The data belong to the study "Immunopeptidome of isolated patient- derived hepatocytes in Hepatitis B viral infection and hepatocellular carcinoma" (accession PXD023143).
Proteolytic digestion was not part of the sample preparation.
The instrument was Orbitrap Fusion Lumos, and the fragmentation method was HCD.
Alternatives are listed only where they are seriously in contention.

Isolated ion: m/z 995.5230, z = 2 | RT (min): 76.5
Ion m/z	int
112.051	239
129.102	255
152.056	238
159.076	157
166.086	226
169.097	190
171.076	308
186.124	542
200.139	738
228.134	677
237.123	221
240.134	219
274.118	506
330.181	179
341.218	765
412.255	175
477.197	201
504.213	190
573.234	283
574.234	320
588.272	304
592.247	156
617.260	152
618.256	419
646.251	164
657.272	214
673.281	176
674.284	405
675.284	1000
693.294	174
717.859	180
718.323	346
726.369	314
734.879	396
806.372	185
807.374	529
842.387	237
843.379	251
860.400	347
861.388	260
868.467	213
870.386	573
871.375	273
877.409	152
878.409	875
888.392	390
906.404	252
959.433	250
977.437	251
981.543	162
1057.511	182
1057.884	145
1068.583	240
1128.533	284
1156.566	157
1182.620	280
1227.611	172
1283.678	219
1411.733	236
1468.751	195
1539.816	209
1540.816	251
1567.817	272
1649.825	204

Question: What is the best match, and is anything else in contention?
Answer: NLLAENGRLSNTQGVVSAF, high

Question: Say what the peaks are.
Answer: 166.086 -> y1, 200.139 -> a2, 228.134 -> b2, 237.123 -> y2, 341.218 -> b3, 412.255 -> b4, 726.369 -> b14-NH3^2+, 734.879 -> b14^2+, 868.467 -> b8, 981.543 -> b9, 1068.583 -> b10, 1182.620 -> b11, 1283.678 -> b12, 1411.733 -> b13, 1468.751 -> b14, 1539.816 -> a15, 1540.816 -> a15 isotope, 1567.817 -> b15, 1649.825 -> y16

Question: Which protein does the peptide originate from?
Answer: ATP synthase peripheral stalk subunit OSCP, mitochondrial (ATP5PO, P48047), residues 110 to 128.

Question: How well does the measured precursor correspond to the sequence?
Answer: Calculated m/z 995.5213 implies an error of +1.8 ppm.